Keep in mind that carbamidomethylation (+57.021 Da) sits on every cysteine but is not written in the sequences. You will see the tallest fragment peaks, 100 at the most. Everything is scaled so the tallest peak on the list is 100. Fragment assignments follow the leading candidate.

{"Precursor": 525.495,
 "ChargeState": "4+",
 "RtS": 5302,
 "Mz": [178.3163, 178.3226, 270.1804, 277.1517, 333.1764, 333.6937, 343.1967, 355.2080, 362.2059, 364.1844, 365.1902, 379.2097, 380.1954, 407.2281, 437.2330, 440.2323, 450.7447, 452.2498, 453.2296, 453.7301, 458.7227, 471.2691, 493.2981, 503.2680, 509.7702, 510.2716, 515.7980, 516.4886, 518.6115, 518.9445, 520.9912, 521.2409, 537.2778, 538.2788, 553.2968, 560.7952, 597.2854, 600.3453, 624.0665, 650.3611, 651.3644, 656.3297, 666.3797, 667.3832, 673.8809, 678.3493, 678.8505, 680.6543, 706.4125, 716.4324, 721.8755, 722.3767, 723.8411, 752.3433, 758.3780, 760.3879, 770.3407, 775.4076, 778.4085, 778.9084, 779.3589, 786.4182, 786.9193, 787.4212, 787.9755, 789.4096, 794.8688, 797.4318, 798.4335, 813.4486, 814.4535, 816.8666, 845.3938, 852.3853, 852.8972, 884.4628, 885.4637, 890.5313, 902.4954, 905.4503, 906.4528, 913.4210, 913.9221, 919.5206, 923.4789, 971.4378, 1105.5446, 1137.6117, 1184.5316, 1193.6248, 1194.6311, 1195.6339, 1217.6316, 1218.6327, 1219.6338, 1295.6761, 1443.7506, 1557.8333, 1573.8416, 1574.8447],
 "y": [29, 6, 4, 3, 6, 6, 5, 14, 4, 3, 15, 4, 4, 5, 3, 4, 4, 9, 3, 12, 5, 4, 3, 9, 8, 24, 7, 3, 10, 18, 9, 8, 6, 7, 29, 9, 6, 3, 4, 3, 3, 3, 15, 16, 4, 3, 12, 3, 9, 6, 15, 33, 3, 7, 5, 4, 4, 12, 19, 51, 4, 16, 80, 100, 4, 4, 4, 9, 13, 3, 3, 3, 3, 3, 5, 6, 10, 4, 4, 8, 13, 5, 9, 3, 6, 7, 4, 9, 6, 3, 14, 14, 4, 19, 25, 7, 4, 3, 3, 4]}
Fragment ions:
458.7227: z(8)^2+
520.9912: parent-H2O^4+
521.2409: parent-NH3^4+
597.2854: z(5)
752.3433: c(12)^2+
770.3407: c(6)
816.8666: c(13)^2+
845.3938: z(7)
852.3853: c(14)^2+
852.8972: y(14)^2+
913.4210: z(15)^2+
913.9221: z(15)^2+ isotope
971.4378: c(16)^2+
1184.5316: c(9)
Ranked matches:
  EQHTQEWLDAFTEATHR (confidence 0.90)
Elemental formula: C91H131N27O31
Explained intensity: 8%
Bonds covered: 9 of 16
Order not fixed by the main ion series: E1-Q2, T4-E6, W7-D9, F11-T12, T15-H16
Probably co-isolated: ISHLGYSFITGTFK, charge 3, m/z 524.28; its peaks: y(4) 452.2498, y(5) 553.2968, y(6) 666.3797, b(7) 758.3780, y(7) 813.4486, b(8) 905.4503

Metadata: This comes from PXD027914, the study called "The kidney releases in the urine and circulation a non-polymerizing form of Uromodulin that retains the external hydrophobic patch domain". Sample conditions: organism: Homo sapiens; method: Orbitrap Fusion Lumos, trypsin digest, EThcD. Digested with trypsin. Acquired with EThcD fragmentation.